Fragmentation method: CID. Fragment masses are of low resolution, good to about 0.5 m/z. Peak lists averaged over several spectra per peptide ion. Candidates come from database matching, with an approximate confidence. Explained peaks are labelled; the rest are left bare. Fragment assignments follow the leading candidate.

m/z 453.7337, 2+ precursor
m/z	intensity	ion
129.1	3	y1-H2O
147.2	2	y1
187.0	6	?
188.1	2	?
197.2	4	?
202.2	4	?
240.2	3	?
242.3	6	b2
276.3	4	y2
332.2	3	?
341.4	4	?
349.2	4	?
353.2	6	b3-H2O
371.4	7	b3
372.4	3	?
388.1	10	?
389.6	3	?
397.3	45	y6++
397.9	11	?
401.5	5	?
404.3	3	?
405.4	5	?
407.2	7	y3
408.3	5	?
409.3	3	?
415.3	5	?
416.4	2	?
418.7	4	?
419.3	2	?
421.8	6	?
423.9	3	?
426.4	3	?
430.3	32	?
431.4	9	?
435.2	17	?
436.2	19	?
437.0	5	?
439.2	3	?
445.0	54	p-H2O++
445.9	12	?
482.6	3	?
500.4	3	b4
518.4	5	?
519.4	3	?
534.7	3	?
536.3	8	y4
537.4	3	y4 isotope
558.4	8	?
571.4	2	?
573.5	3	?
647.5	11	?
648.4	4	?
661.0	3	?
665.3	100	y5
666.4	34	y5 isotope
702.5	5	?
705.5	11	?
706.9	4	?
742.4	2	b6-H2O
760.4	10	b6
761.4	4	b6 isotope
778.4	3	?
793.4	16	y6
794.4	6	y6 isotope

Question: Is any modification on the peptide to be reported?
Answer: No, none to report.

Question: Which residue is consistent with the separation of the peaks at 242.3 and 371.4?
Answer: Peak-to-peak difference 129.1; matches glutamate (E), residue mass 129.0.

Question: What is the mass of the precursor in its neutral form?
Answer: By the relation M = (m/z − 1.00728) × 2, M is 905.453 Da.

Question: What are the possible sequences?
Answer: IKEEMEK
Reliability: very strong
Alternatives: none close

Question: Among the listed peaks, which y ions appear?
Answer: y1, y2, y3, y4, y5 and y6.

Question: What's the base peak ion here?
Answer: The ion y5 gives the peak at m/z 665.3; it corresponds to the last 5 residues (EEMEK), charge 1+.

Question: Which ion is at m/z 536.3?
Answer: Peak at m/z 536.3, assigned y4: the last 4 residues (EMEK), charge 1+.

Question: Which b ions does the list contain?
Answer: b2, b3, b4 and b6.